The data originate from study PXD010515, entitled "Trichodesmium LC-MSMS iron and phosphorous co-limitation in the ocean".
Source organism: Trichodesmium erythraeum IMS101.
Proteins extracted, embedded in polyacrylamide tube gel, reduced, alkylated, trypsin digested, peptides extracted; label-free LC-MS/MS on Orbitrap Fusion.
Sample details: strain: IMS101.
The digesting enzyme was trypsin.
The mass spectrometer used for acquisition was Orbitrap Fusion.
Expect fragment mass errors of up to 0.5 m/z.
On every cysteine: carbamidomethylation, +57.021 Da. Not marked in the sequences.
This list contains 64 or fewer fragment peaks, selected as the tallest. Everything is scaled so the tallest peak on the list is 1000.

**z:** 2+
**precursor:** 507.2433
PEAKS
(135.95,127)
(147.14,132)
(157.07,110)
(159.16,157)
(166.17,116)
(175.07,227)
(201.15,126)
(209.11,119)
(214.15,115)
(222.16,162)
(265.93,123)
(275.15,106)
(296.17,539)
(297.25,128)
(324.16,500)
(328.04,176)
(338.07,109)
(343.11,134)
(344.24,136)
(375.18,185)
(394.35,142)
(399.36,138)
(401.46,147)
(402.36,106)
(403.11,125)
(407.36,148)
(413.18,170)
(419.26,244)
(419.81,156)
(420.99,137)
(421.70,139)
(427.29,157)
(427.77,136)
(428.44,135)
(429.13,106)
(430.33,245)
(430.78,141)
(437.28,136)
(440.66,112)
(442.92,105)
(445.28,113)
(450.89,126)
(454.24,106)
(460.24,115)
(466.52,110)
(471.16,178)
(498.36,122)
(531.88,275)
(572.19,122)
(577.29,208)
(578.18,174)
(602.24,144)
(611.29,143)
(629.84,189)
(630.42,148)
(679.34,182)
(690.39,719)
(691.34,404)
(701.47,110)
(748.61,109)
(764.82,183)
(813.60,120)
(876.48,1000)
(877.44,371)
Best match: HWISEADR
How sure: 95%
Alternatives: none in contention
PTMs: none
Molecular formula: C44H64N14O14
Theoretical neutral mass: 1012.4726 Da
Matched intensity: 39%
From protein: Probable small ribosomal subunit protein cS23 (Tery_3451, Q10YY1)
Species: Trichodesmium erythraeum
Precursor neutral mass: 1012.472 Da
Ions assigned: 159.16 W immonium | 175.07 y1 | 296.17 a2 | 324.16 b2 | 419.26 b3-H2O | 437.28 b3 | 498.36 precursor-H2O^2 | 577.29 y5 | 690.39 y6 | 691.34 y6 13C | 876.48 y7 | 877.44 y7 13C